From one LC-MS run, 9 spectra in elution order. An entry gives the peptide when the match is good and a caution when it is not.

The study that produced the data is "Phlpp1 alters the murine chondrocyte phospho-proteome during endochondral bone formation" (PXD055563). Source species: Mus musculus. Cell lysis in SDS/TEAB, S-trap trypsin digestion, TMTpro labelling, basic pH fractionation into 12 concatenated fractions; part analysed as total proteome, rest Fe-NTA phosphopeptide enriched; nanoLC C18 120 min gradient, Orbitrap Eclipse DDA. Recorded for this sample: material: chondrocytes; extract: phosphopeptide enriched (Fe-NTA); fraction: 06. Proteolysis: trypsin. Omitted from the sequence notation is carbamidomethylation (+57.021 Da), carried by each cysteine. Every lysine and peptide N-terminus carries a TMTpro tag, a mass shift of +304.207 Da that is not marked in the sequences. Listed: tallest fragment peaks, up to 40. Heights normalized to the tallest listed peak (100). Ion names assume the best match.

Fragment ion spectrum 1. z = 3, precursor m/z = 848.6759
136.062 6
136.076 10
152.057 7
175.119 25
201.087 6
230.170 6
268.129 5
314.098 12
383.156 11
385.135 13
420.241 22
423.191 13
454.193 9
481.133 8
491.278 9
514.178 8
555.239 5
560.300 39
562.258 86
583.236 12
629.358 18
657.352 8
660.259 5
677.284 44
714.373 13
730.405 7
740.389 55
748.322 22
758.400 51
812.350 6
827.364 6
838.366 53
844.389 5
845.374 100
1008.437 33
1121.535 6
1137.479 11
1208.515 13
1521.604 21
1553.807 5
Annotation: 175.119 = y1 +R, 562.258 = y6, 677.284 = y7 +N[+0.9840], 748.322 = y8 +A, 845.374 = y9 +P, 423.191 = y9^2+, 1008.437 = y10 +Y, 1137.479 = y11 +E, 1208.515 = y12 +A, 420.241 = b1 +D, 491.278 = b2 +A, 660.259 = y7-NH3, 827.364 = y9-H2O, 560.300 = b3-H2O, 657.352 = b4-H2O, 758.400 = b5-H3PO4, 838.366 = b5-H2O, 201.087 = AE internal, 481.133 = PST[+79.9663]D internal, 136.076 = Imm-Y
Proposed peptide: DASPT[+79.9663]PST[+79.9663]DAEYPAN[+0.9840]GSGADR
Match probability: 75%
Other possibilities: anything else [25%]

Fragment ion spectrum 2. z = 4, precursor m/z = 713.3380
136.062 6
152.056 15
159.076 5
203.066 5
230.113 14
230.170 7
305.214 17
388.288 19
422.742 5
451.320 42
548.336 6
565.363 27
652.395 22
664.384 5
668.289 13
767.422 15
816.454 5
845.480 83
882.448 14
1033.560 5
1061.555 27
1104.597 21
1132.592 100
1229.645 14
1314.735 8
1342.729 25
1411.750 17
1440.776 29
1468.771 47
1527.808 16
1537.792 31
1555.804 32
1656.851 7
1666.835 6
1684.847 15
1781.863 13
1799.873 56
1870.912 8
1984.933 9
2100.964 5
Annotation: 451.320 = y1 +K, 565.363 = y2 +N, 652.395 = y3 +S, 767.422 = y4 +D, 882.448 = y5 +D, 845.480 = b5, 548.336 = y2-NH3, 1411.750 = b11-H3PO4, 1468.771 = b12-H3PO4, 1555.804 = b13-H3PO4, 1684.847 = b14-H3PO4, 1799.873 = b15-H3PO4, 1870.912 = b16-H3PO4, 2100.964 = b18-H3PO4, 203.066 = DS internal, 305.214 = intact tag
Proposed peptide: TARPN[+0.9840]S[+79.9663]EAPLSGSEDADDSNK
Match probability: 90%
Intensity explained: 50% | Bonds covered: 6 of 20 | Stretches of unproven order: T1-N5, S6-A16

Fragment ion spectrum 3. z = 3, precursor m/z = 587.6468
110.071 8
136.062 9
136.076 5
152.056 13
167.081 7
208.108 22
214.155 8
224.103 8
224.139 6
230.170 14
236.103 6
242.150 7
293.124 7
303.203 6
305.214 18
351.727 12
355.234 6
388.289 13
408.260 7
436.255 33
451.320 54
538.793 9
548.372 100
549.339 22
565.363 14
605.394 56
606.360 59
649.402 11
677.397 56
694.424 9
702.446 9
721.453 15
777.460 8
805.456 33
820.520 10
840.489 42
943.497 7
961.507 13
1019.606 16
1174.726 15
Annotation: 451.320 = y1 +K, 548.372 = y2 +P, 605.394 = y3 +G, 303.203 = y3^2+, 702.446 = y4 +P, 351.727 = y4^2+, 436.255 = b1 +M, 549.339 = b2 +I, 606.360 = b3 +G, 677.397 = b4 +A, 805.456 = b5 +Q, 961.507 = b7-H3PO4, 408.260 = a1, 649.402 = a4, 777.460 = a5, 242.150 = IGA internal, 305.214 = intact tag
Proposed peptide: MIGAQSS[+79.9663]PGPK
Match probability: 65%
Other possibilities: MIGAQS[+79.9663]SPGPK [30%]

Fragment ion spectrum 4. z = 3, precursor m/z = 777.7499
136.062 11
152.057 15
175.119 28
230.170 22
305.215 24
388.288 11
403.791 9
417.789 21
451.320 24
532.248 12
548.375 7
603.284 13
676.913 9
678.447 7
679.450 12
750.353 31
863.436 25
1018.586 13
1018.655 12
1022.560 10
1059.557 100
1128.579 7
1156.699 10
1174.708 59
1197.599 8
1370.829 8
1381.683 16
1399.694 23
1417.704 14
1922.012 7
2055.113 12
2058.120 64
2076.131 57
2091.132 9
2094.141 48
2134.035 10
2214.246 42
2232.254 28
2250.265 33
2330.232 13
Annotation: 175.119 = y1 +R, 532.248 = y5, 603.284 = y6 +A, 750.353 = y7 +F, 863.436 = y8 +I, 1059.557 = y10 +PV, 417.789 = b2^2+ +PK, 1018.655 = b4 +PS, 1128.579 = y11-H3PO4, 1399.694 = y14-H3PO4, 1174.708 = b6-H3PO4, 1370.829 = b8-H3PO4, 305.215 = intact tag
Proposed peptide: PKPSSS[+79.9663]PVIFAGGQDR
Match probability: 90%
Other possibilities: PKPSS[+79.9663]SPVIFAGGQDR [5%]
Intensity explained: 41% | Bonds covered: 8 of 15 | Stretches of unproven order: P1-K2, P3-S4, S5-S6, P7-V8, G12-D15

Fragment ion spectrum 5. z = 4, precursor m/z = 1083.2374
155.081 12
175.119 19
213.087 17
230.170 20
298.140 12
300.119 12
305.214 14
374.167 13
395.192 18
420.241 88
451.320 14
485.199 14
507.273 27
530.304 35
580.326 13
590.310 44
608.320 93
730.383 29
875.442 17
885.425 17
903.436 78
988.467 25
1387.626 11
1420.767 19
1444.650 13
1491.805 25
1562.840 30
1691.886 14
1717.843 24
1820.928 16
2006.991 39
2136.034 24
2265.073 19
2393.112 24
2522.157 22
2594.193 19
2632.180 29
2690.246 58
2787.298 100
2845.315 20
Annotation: 175.119 = y1 +R, 530.304 = y5, 730.383 = y7 +AE, 988.467 = y9 +EE, 1420.767 = y10 +K, 1491.805 = y11 +A, 1562.840 = y12 +A, 1691.886 = y13 +E, 1820.928 = y14 +E, 2006.991 = y16 +GE, 2136.034 = y17 +E, 2265.073 = y18 +E, 2594.193 = y21 +AEE, 2845.315 = y24 +GPP, 420.241 = b1 +N[+0.9840], 590.310 = b3-H3PO4, 903.436 = b6-H3PO4, 1387.626 = b11-H3PO4, 1444.650 = b12-H3PO4, 155.081 = GP internal, 213.087 = PD internal, 298.140 = PAE internal, 300.119 = PDS internal, 395.192 = PPAE internal, 485.199 = PDSGQ internal, 305.214 = intact tag
Proposed peptide: N[+0.9840]S[+79.9663]TPSEPDSGQGPPAEEEEGEEEAAKEEAEAQGVR
Match probability: 90%
Intensity explained: 58% | Bonds covered: 15 of 34 | Stretches of unproven order: S2-Q11, G12-P14, A15-E17, G20-E21, A29-E30, A31-V34

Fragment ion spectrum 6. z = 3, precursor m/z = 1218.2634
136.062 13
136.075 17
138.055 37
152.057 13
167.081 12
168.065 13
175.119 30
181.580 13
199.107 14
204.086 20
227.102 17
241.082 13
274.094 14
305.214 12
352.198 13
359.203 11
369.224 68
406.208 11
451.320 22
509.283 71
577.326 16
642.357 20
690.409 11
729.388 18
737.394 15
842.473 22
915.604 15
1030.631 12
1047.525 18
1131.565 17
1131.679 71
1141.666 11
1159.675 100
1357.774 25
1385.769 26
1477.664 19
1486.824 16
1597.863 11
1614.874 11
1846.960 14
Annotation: 175.119 = y1 +R, 369.224 = y3 +PP, 1030.631 = b7, 1159.675 = b8 +E, 1385.769 = b10 +PE, 1486.824 = b11 +T, 1614.874 = b12 +Q, 352.198 = y3-NH3, 509.283 = y5-H3PO4, 737.394 = y7-H3PO4, 1047.525 = y9-H3PO4, 1477.664 = y13-H3PO4, 1141.666 = b8-H2O, 1846.960 = b14-H2O, 1131.679 = a8, 1357.774 = a10, 199.107 = EP-CO internal, 227.102 = EP internal, 136.075 = Imm-Y, 305.214 = intact tag
Proposed peptide: RVVANVSEPETQYSVLNSNDYFIDAS[+79.9663]PPR picked at isotope +1
Match probability: 90%
Intensity explained: 64% | Bonds covered: 7 of 28 | Stretches of unproven order: R1-S7, P9-E10, Y13-S26

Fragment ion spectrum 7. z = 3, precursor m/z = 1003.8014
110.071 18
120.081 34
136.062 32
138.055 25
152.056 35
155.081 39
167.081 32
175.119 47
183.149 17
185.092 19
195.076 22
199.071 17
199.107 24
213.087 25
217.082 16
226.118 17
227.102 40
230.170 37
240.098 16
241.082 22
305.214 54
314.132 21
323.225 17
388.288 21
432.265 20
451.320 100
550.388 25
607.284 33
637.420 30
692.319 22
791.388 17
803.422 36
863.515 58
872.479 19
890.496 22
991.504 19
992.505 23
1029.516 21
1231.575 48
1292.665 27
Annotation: 175.119 = y1 +R, 692.319 = y6, 791.388 = y7 +V, 991.504 = y9 +SL, 1292.665 = y12 +STI, 803.422 = b5-H3PO4, 1029.516 = b7-H3PO4, 1231.575 = b9-H3PO4, 314.132 = PES internal, 305.214 = intact tag, 992.505 = y9 13C
Proposed peptide: DNSIS[+79.9663]PESDVDTASTISLVTGETER picked at isotope +2
Match probability: 75%
Other possibilities: DNS[+79.9663]ISPESDVDTASTISLVTGETER picked at isotope +2 [15%]

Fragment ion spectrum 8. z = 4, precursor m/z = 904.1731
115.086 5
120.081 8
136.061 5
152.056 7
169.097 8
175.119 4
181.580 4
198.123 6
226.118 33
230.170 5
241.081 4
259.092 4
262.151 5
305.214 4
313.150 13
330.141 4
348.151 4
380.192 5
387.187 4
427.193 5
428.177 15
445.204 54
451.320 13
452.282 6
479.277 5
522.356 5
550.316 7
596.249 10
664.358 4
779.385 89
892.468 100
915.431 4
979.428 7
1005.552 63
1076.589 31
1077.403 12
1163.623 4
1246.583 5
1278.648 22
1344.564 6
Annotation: 348.151 = y3 +QSN, 445.204 = y4 +P, 479.277 = b2 +SS, 550.316 = b3 +A, 664.358 = b4 +N, 779.385 = b5 +D, 892.468 = b6 +L, 1005.552 = b7 +L, 1076.589 = b8 +A, 1163.623 = b9 +S, 1278.648 = b10 +D, 330.141 = y3-H2O, 427.193 = y4-H2O, 428.177 = y4-NH3, 169.097 = PA internal, 198.123 = QP-CO internal, 226.118 = QP internal, 313.150 = PQS internal, 380.192 = PPGQ internal, 387.187 = LASD internal, 120.081 = Imm-F, 305.214 = intact tag
Proposed peptide: SSANDLLASDIFASEPPGQM[+15.9949]S[+79.9663]PTGQPAVPQSN
Match probability: 65%
Other possibilities: SSANDLLASDIFAS[+79.9663]EPPGQM[+15.9949]SPTGQPAVPQSN [10%]; SSANDLLASDIFASEPPGQM[+15.9949]SPT[+79.9663]GQPAVPQSN [5%]; SSANDLLASDIFAS[+79.9663]EPP[+15.9949]GQMSPTGQPAVPQSN [5%]

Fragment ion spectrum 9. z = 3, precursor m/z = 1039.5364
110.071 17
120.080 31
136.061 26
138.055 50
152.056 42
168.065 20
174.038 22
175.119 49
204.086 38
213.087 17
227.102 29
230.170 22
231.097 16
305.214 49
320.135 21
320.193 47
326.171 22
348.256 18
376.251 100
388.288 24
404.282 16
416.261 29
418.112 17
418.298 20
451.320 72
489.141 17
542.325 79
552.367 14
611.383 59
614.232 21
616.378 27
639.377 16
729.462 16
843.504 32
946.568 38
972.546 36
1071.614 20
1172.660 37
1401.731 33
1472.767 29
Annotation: 175.119 = y1 +R, 416.261 = y3 +QL, 616.378 = y5 +SI, 729.462 = y6 +L, 843.504 = y7 +N, 972.546 = y8 +E, 1071.614 = y9 +V, 1172.660 = y10 +T, 1401.731 = y12 +ND, 1472.767 = y13 +A, 376.251 = b1 +A, 542.325 = b3-H3PO4, 639.377 = b4-H3PO4, 946.568 = b7-H3PO4, 348.256 = a1, 213.087 = TE-H2O internal, 231.097 = TE internal, 305.214 = intact tag
Proposed peptide: APS[+79.9663]PPPLLTEQQANDTVENLSIQLR picked at isotope +1
Match probability: 99%
Intensity explained: 50% | Bonds covered: 11 of 24 | Stretches of unproven order: P2-Q12, N14-D15, S21-I22, Q23-L24